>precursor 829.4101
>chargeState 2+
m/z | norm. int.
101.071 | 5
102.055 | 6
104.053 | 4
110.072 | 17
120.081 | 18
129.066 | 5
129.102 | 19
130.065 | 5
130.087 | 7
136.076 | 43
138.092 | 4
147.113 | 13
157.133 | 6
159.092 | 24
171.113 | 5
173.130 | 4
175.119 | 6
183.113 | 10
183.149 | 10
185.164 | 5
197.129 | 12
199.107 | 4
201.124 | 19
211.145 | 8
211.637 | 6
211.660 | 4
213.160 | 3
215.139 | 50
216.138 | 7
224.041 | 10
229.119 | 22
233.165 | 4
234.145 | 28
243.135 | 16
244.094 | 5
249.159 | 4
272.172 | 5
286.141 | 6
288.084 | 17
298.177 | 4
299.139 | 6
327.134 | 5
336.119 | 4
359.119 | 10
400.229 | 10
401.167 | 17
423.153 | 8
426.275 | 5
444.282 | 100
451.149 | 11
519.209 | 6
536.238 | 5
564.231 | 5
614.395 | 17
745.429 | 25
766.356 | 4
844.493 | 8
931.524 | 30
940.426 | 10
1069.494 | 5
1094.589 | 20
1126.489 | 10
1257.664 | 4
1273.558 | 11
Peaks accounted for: 104.053 [M immonium], 129.102 [y1-H2O], 130.087 [y1-NH3], 136.076 [Y immonium], 147.113 [y1], 171.113 [GL internal], 183.149 [LP-CO internal], 201.124 [a2], 211.145 [LP internal], 216.138 [y2-H2O], 229.119 [b2], 234.145 [y2], 286.141 [b3], 288.084 [DGD internal], 298.177 [PIS internal], 299.139 [YY-CO internal], 327.134 [YY internal], 336.119 [GDY internal], 401.167 [b4], 426.275 [y4-H2O], 444.282 [y4], 451.149 [DGDY internal], 536.238 [a5], 564.231 [b5], 614.395 [y6], 745.429 [y7], 844.493 [y8], 931.524 [y9], 1094.589 [y10], 1257.664 [y11]
Peptide call: IDGDYYSVMGLPISK (0.50); alternatively IDGDYYSVMGIPISK (0.50)
The I/L forms fit the peaks equally well.

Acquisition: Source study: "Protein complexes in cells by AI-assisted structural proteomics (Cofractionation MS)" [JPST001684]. Sample organism: Bacillus subtilis subsp. subtilis str. 168. Sample conditions: strain: 168. The digest was prepared with trypsin. Instrument for these spectra: Q Exactive.